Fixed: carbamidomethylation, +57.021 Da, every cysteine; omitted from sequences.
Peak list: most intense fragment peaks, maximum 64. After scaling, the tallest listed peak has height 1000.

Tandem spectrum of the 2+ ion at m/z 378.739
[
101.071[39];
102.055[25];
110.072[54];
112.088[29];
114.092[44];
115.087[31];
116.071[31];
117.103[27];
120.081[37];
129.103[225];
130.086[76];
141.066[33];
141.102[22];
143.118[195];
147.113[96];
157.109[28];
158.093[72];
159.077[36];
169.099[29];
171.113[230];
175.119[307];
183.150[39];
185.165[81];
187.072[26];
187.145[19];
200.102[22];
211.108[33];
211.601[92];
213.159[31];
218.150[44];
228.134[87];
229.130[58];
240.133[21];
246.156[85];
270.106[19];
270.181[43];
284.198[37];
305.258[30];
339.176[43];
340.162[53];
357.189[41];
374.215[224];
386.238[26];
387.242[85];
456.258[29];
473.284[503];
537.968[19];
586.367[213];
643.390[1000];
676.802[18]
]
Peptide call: IGIVQAR
Est. probability: 0.98
Modifications: none
Elemental formula: C33H61N11O9
Calculated monoisotopic mass: 755.4654 Da
Intensity explained: 72%
Bonds covered: 6 of 6
Protein: 6,7-dimethyl-8-ribityllumazine synthase (ribH, Q0K7T9)
Location: 17-23
Peak identities:
m/z 101.07: immonium Q
m/z 112.09: immonium R-NH3
m/z 143.12: a2+
m/z 157.11: y1-H2O+
m/z 158.09: y1-NH3+
m/z 171.11: b2+
m/z 175.12: y1+
m/z 185.17: int(IV-CO)
m/z 200.10: int(QA)
m/z 213.16: int(IV)
m/z 228.13: int(VQ)
m/z 229.13: y2-NH3+
m/z 246.16: y2+
m/z 270.18: int(GIV)
m/z 284.20: b3+
m/z 357.19: y3-NH3+
m/z 374.22: y3+
m/z 456.26: y4-NH3+
m/z 473.28: y4+
m/z 586.37: y5+
m/z 643.39: y6+

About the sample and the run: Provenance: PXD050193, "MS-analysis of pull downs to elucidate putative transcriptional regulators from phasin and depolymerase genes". Sample organism: Cupriavidus necator H16. Proteins were digested with trypsin. Measurements were performed with Q Exactive HF as the instrument. Note that fragments of known charge are reported as if singly charged.